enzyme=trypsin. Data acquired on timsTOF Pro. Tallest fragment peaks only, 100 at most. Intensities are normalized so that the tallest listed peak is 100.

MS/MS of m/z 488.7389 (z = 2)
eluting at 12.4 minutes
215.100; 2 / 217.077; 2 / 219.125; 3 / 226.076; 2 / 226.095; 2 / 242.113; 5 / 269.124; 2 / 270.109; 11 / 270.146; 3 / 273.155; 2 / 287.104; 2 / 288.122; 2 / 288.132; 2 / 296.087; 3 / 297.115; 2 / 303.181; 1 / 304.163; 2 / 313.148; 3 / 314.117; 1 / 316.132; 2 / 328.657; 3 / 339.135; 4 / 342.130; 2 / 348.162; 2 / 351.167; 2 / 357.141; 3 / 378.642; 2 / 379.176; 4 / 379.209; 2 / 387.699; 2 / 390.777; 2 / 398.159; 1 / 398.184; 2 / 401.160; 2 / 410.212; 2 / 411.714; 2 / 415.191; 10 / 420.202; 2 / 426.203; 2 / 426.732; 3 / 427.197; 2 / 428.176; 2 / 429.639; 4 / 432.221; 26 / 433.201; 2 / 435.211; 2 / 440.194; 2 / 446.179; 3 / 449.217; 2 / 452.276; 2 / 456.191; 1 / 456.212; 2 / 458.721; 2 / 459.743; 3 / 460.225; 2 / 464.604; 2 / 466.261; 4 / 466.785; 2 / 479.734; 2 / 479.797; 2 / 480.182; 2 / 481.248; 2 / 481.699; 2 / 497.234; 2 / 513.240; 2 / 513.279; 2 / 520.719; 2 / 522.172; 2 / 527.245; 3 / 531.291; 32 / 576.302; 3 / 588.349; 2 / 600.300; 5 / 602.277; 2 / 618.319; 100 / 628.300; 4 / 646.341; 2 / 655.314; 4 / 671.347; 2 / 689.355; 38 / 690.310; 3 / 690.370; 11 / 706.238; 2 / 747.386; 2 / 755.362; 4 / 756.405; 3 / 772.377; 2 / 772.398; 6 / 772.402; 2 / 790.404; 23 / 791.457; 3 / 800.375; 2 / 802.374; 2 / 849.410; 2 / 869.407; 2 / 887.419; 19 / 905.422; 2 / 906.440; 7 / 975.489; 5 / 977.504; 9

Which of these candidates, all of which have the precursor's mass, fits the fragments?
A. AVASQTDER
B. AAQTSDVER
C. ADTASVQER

Pick C, ADTASVQER.

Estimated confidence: near certain, 99%
Peak labels: b3-H2O+ 270.109, b3+ 288.122, y2+ 304.163, y3-NH3+ 415.191, b5-H2O+ 428.176, y3+ 432.221, precursor-H2O++ 479.734, y4-H2O+ 513.279, b6-H2O+ 527.245, y4+ 531.291, y5-H2O+ 600.300, y5+ 618.319, b7-H2O+ 655.314, y6-H2O+ 671.347, y6+ 689.355, y7-H2O+ 772.398, y7+ 790.404, y8-H2O+ 887.419, y8+ 905.422